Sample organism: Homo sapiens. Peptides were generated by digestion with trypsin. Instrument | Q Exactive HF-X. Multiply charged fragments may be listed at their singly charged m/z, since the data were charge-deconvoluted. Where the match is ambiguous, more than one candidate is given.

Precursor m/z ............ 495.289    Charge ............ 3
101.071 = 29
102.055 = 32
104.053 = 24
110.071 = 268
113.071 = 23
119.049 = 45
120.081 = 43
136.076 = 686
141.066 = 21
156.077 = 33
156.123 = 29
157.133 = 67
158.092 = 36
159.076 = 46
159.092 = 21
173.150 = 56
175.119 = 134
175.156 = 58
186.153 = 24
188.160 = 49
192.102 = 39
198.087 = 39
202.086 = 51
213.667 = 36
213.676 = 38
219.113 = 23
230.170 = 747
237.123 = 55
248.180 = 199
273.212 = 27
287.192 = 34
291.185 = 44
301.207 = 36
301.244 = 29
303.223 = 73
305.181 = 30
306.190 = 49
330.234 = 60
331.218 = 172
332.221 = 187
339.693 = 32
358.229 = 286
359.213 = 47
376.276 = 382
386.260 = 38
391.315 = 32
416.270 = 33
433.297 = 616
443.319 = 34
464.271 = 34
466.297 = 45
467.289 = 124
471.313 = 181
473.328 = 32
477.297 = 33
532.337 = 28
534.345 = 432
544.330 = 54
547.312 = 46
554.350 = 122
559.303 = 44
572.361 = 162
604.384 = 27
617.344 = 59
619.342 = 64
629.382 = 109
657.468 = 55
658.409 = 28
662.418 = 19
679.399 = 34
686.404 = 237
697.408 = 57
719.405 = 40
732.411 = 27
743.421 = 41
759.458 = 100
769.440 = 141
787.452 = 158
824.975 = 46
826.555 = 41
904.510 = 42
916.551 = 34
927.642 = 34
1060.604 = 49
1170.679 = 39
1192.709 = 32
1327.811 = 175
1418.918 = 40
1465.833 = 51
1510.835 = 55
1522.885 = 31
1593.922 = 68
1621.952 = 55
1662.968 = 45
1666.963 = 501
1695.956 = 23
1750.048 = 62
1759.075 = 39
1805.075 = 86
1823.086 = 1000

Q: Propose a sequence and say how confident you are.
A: [TMT6plex]-QLTGGTYTGK[TMT6plex]
How sure: confident, 99%

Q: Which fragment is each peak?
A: Imm-Q at 101.071, Imm-Y at 136.076, intact tag at 230.170, a_1 at 330.234, b_1 at 358.229, y_1 at 376.276, y_2-NH3 at 416.270, y_2 at 433.297, a_2 at 443.319, b_2 at 471.313, y_3 at 534.345, b_3-H2O at 554.350, b_3 at 572.361, b_4 at 629.382, a_5 at 658.409, y_4-H2O at 679.399, b_5 at 686.404, y_4 at 697.408, a_6 at 759.458, b_6-H2O at 769.440, b_6 at 787.452

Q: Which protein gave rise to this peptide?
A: Collagen alpha-5(VI) chain (COL6A5, A8TX70), residues 514 to 523.

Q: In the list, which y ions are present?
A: y1, y2, y3 and y4.

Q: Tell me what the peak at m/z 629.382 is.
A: m/z 629.382 is b_4: the first 4 residues (QLTG), charge 1+.